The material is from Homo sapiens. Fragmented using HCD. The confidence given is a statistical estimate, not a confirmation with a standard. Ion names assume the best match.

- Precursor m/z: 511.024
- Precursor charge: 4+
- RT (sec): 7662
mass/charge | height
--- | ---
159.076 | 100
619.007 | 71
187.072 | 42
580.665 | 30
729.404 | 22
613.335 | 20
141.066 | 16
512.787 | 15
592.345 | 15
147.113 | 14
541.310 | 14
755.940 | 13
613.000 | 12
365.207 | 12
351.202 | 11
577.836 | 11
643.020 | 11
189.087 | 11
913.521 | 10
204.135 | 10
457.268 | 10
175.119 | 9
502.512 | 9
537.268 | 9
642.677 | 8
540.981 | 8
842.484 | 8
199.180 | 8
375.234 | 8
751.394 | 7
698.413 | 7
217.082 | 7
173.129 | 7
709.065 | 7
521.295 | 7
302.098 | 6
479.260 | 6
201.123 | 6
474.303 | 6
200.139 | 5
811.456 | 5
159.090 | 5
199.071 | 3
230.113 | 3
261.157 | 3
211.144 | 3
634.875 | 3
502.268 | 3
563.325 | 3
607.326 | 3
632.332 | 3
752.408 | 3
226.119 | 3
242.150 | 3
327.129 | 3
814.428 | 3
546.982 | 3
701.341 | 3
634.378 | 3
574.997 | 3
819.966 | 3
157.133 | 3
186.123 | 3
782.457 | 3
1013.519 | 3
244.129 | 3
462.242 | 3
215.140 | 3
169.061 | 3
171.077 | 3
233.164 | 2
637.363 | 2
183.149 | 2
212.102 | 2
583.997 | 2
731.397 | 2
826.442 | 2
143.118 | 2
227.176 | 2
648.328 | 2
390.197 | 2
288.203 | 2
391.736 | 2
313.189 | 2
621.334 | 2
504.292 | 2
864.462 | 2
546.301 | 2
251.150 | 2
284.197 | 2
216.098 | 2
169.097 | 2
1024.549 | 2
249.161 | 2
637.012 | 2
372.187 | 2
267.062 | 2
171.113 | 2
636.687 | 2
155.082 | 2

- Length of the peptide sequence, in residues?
  Residue count: 18.

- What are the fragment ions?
  a2 = 159.076 | y16+++ = 619.007 | b2 = 187.072 | y15+++ = 580.665 | y6 = 729.404 | y9-NH3++ = 512.787 | y5 = 592.345 | y1 = 147.113 | y13++ = 755.940 | y6++ = 365.207 | y3 = 351.202 | y10++ = 577.836 | int(DT-CO) = 189.087 | y8 = 913.521 | y2 = 204.135 | y8++ = 457.268 | y7 = 842.484 | int(IL-CO) = 199.180 | int(DT) = 217.082 | y9++ = 521.295 | b3 = 302.098 | y4 = 479.260 | y14-NH3++ = 811.456 | int(DT-H2O) = 199.071 | int(TQ) = 230.113 | y11++ isotope = 634.875 | b17+++ = 632.332 | int(LQ) = 242.150 | y14+++ = 546.982 | y11++ = 634.378 | y14++ = 819.966 | y2-H2O = 186.123 | int(DK) = 244.129 | b2-H2O = 169.061 | int(TQ-H2O) = 212.102 | int(IL) = 227.176 | b12-NH3++ = 648.328 | int(LQA) = 313.189 | y13+++ = 504.292 | int(LH) = 251.150 | y9-NH3 = 1024.549 | int(QDK) = 372.187

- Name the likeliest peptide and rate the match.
  DADTQDKILQALHLQFGK 99%

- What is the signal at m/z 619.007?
  At m/z 619.007: y16+++, corresponding to the last 16 residues (DTQDKILQALHLQFGK), charge 3+.

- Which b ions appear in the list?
  b2, b3 and b17.